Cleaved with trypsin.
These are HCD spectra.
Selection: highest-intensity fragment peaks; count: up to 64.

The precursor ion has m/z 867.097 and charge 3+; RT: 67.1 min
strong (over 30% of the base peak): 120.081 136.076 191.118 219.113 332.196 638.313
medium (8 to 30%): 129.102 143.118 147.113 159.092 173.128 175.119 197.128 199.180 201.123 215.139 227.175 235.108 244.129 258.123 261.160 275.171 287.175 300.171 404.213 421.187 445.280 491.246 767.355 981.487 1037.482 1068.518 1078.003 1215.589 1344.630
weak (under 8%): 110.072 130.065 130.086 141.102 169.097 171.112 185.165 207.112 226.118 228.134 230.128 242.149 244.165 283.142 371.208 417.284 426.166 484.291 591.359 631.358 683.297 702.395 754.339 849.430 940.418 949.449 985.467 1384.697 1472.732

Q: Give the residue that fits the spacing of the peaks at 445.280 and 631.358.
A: The interval measures 186.078 and matches tryptophan (W), residue mass 186.079.

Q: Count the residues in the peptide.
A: Length: 22 residues.

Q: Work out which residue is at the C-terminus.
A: Lysine (K)

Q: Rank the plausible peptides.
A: AFLIWAYFDKEFSITEFSEGAK - 0.99

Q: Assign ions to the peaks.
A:
Imm-F 120.081
y(1)-H2O 129.102
y(1)-NH3 130.086
Imm-Y 136.076
y(1) 147.113
Imm-W 159.092
a(2) 191.118
int(IT-H2O) 197.128
int(LI-CO) 199.180
y(2)-NH3 201.123
int(AY-CO) 207.112
int(IT) 215.139
b(2) 219.113
int(LI) 227.175
int(WA-CO) 230.128
int(AY) 235.108
int(DK) 244.129
int(WA) 258.123
int(FL) 261.160
y(3) 275.171
int(IW) 300.171
b(3) 332.196
int(IWA) 371.208
y(4) 404.213
a(4) 417.284
int(WAY) 421.187
int(YFD) 426.166
b(4) 445.280
int(LIWA) 484.291
y(5) 491.246
b(5) 631.358
y(6) 638.313
b(6) 702.395
y(7) 767.355
y(16) 2+ 949.449
y(9) 981.487
y(10) 1068.518
y(18) 2+ 1078.003
y(11) 1215.589
y(12) 1344.630
b(11) 1384.697
y(13) 1472.732

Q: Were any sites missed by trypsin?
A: Yes; the enzyme missed 1, after K10.

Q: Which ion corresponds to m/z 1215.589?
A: What appears at m/z 1215.589 is y(11), namely the last 11 residues (FSITEFSEGAK), charge 1+.